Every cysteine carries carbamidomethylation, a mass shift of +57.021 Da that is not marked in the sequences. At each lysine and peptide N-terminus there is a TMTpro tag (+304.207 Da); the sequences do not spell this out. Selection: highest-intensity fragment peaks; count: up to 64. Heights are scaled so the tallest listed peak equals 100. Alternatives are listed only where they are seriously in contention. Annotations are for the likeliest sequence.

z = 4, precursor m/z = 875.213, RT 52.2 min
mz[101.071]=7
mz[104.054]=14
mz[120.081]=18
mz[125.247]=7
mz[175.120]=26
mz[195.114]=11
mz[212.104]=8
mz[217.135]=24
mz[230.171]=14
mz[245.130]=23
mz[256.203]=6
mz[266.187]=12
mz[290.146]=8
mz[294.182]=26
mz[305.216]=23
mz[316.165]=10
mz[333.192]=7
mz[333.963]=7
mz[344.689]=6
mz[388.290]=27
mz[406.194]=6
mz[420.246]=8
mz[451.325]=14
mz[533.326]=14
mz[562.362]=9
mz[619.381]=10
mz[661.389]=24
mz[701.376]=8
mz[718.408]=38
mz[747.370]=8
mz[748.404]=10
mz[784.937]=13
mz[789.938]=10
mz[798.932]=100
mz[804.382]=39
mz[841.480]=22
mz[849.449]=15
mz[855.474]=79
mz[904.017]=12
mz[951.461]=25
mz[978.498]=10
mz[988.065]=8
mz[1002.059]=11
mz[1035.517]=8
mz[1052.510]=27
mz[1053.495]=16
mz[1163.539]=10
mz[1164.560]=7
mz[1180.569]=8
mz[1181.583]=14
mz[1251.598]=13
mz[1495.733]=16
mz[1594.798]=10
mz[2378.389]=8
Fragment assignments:
  175.120 y1
  290.146 y2
  747.370 y6
  804.382 y7
  951.461 y8
  1052.510 y9
  1180.569 y10
  1251.598 y11
  1495.733 y13
  1594.798 y14
  420.246 b1
  533.326 b2
  661.389 b3
  718.408 b4
  849.449 b5
  978.498 b6
  1035.517 b7
  1164.560 b8
  798.932 b9^2
  855.474 b10^2
  904.017 b11^2
  1002.059 b13^2
  1163.539 y10-NH3
  701.376 b4-NH3
  789.938 b9-H2O^2
  195.114 internal-PP
  217.135 internal-PF-CO
  245.130 internal-PF
  294.182 internal-PPV
  316.165 internal-PFA
  619.381 internal-GEK
  101.071 immonium Q
  104.054 immonium M
  120.081 immonium F
  305.216 intact tag
Best candidate: DLQGMEGEKLPPVPFAQTFGTNLEDR [almost certain]
Formula: C143[13C]14H247N35[15N]4O48S | Calculated mass: 3496.8158 Da | Measured neutral mass: 3496.823 Da

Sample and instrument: Species: Mus musculus. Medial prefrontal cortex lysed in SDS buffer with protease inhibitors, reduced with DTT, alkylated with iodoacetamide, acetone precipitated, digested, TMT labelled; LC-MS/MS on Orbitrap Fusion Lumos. Experimental condition: material: medial prefrontal cortex. Proteins were digested with trypsin. Spectra were acquired on Orbitrap Fusion Lumos.